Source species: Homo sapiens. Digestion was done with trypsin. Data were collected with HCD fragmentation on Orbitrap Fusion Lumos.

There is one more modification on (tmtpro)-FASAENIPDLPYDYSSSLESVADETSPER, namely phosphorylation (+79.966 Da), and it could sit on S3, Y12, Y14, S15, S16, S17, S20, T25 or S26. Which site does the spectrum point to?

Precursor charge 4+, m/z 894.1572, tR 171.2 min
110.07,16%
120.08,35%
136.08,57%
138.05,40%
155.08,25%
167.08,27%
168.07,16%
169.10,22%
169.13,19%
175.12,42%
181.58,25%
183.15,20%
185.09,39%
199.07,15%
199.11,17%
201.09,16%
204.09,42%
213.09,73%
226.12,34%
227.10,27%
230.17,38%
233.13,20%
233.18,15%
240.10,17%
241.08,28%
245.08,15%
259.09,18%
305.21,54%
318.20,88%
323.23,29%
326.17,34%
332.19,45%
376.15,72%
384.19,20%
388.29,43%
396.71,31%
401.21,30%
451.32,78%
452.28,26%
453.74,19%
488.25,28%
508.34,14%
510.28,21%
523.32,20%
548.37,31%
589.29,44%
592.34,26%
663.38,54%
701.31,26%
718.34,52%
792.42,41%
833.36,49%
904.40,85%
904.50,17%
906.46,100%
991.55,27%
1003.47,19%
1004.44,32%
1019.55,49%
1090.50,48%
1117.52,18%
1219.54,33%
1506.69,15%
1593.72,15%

The modification is on S3: (tmtpro)-FAS(ph)AENIPDLPYDYSSSLESVADETSPER. b6 at 1004.44 and b7 at 1117.52: consistent with S3, not with Y12. When tested against b6 at 1004.44 and b7 at 1117.52, the placement at S3 holds and the placement at Y14 does not. The site that agrees with b6 at 1004.44, b7 at 1117.52 and y15 at 1593.72 is S3 and not S15.

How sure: 99%
Peak labels: Imm-F (120.08), Imm-Y (136.08), int. SP-H2O (167.08), y1 (175.12), int. SP (185.09), int. PE-CO (199.11), int. AE (201.09), int. PD (213.09), int. PE (227.10), int. DE (245.08), cleaved tag (305.21), int. IPD (326.17), int. PYD (376.15), y3-NH3 (384.19), y3 (401.21), b1 (452.28), y4 (488.25), b2 (523.32), y5 (589.29), b3-H3PO4 (592.34), b4-H3PO4 (663.38), y6-NH3 (701.31), y6 (718.34), b5-H3PO4 (792.42), y7 (833.36), y8 (904.40), b6-H3PO4 (906.46), y9 (1003.47), b6 (1004.44), b7-H3PO4 (1019.55), y10 (1090.50), b7 (1117.52), y11 (1219.54), y14 (1506.69), y15 (1593.72)